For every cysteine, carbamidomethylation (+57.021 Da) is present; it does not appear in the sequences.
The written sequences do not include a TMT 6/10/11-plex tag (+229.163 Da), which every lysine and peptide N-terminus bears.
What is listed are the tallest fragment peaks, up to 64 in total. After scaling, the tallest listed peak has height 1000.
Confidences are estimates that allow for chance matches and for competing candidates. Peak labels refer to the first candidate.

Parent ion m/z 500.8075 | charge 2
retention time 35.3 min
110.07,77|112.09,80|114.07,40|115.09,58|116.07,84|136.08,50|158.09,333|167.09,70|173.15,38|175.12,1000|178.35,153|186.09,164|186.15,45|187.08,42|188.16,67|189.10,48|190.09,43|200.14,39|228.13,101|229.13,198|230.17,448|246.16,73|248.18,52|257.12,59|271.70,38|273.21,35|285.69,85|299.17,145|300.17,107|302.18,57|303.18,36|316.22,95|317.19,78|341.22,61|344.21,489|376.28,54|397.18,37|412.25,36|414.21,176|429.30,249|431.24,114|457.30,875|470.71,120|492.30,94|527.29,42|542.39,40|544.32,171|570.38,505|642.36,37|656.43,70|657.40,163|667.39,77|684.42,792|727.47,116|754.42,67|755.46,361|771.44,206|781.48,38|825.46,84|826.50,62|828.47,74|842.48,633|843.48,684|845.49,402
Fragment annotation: 175.12: y1+ +R; 246.16: y2+ +A; 317.19: y3+ +A; 431.24: y4+ +N; 544.32: y5+ +I; 657.40: y6+ +I; 344.21: b1+ +N; 457.30: b2+ +I; 570.38: b3+ +I; 684.42: b4+ +N; 755.46: b5+ +A; 826.50: b6+ +A; 158.09: y1-NH3+; 229.13: y2-NH3+; 300.17: y3-NH3+; 414.21: y4-NH3+; 527.29: y5-NH3+; 667.39: b4-NH3+; 316.22: a1+; 429.30: a2+; 542.39: a3+; 656.43: a4+; 727.47: a5+; 492.30: prec-NH3++; 186.09: int. NA; 200.14: int. IN-CO; 228.13: int. IN; 257.12: int. NAA; 299.17: int. INA; 341.22: int. IIN; 412.25: int. IINA; 112.09: imm(R-NH3); 230.17: tag ion
Interpretation: NIINAAR 98%
Mods: only the fixed ones | Molecular formula: C40[13C]4H78N13[15N]O12 | Error: -2.4 ppm | Backbone bonds with an ion: 6 of 6 | Measured neutral mass: 999.600 Da

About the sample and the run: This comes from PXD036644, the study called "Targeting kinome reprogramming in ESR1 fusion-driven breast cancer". The study's record names Homo sapiens and Mus musculus. The digest was prepared with trypsin. Instrument = LTQ Orbitrap; fragmentation = HCD.